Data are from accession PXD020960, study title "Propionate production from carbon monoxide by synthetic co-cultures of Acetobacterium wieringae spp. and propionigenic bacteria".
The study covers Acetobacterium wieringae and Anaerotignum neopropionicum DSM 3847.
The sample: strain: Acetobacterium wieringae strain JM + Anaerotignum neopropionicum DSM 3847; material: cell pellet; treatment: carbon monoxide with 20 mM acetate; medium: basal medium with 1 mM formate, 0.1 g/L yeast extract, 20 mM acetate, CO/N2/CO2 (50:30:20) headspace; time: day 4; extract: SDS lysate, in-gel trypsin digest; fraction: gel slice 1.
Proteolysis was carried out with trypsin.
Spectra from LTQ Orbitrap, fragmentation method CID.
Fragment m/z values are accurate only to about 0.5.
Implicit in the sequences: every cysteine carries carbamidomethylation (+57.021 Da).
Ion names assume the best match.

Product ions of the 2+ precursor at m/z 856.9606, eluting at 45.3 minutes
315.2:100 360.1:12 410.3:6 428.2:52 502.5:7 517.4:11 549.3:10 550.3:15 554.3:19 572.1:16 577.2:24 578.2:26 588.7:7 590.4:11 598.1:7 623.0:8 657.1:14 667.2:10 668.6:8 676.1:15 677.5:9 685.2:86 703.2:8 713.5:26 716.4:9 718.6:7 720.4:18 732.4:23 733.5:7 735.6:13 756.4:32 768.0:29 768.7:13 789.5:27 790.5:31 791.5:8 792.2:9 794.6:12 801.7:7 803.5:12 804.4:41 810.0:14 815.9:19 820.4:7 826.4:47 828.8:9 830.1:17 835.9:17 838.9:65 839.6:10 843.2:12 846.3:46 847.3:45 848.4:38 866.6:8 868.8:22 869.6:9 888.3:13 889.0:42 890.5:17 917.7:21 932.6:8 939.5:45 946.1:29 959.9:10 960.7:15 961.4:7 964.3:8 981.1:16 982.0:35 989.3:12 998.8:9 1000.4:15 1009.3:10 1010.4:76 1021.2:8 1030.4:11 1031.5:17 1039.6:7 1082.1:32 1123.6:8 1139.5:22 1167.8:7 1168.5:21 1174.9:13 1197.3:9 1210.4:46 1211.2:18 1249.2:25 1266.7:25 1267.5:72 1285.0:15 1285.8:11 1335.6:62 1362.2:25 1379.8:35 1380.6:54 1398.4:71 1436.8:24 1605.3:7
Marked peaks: 315.2 y3; 360.1 b3-18; 428.2 y4; 572.1 b5-18; 598.1 y6; 668.6 y13^2; 685.2 b6-18; 703.2 b6; 718.6 y14^2; 826.4 y8; 939.5 y9; 1000.4 b9; 1010.4 y10; 1123.6 y11; 1168.5 b11-18; 1267.5 b12-18; 1335.6 y13; 1380.6 b13-18; 1398.4 b13; 1436.8 y14
Proposed peptide: EM(+15.99)TPDIALLDAVIPAK
Reliability: 0.99
Mods: oxidation on M2 | Chemical formula: C76H129N17O25S | Share of listed intensity explained: 36% | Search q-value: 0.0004 | Protein match: Iron-containing alcohol dehydrogenase (FXB42_01820, A0A5D0WWM4) | Position in protein: 166-181 | Protein's organism: Acetobacterium wieringae | Neutral mass: 1711.907 Da | Peptide ends: one end was not made by the enzyme | Order taken from the database: E1-M2, P4-D5, A11-V12, P14-K16